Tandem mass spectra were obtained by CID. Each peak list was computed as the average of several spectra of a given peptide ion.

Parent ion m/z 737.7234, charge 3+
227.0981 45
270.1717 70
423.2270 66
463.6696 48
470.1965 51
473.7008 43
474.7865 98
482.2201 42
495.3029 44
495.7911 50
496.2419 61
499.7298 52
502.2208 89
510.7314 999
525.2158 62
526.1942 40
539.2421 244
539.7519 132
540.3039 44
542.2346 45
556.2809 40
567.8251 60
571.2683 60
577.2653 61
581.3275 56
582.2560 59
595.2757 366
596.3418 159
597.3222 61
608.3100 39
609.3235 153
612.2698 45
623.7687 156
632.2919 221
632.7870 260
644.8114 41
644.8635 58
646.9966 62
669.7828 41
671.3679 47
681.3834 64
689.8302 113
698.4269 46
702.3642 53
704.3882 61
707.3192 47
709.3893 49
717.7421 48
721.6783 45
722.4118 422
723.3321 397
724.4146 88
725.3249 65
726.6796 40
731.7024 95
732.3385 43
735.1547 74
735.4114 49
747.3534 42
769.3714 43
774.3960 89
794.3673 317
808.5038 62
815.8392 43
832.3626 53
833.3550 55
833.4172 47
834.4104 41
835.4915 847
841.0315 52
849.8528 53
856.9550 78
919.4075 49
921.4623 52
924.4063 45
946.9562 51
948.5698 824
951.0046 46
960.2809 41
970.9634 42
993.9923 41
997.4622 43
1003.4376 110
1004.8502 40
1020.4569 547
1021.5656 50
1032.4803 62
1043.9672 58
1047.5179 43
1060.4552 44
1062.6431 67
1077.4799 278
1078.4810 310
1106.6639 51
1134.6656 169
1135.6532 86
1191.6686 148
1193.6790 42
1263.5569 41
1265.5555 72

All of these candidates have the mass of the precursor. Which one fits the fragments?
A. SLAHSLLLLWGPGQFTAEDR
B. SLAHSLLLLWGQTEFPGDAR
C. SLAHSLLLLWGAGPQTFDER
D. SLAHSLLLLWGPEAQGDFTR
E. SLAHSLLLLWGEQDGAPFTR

Result: D, SLAHSLLLLWGPEAQGDFTR.

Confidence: 99%
Fragment assignments:
ion	m/z
internal-PE	227.10
y3	423.23
internal-WGPE	470.20
b9²⁺	474.79
b5	496.24
y9-NH3²⁺	502.22
y9²⁺	510.73
y10²⁺	539.24
y10²⁺ isotope	539.75
b10²⁺	567.83
y5-H2O	577.27
a6	581.33
y5	595.28
b11²⁺	596.34
b6	609.32
y11-NH3²⁺	623.77
y11²⁺	632.29
y11²⁺ isotope	632.79
b12²⁺	644.86
b7-H2O	704.39
b13²⁺	709.39
b7	722.41
y6	723.33
precursor-H2O³⁺	731.70
y7	794.37
b8	835.49
b9	948.57
y9-NH3	1003.44
y9	1020.46
y10-NH3	1060.46
y10	1077.48
y10 isotope	1078.48
a10	1106.66
b10	1134.67
b10 isotope	1135.65
b11	1191.67
y11	1263.56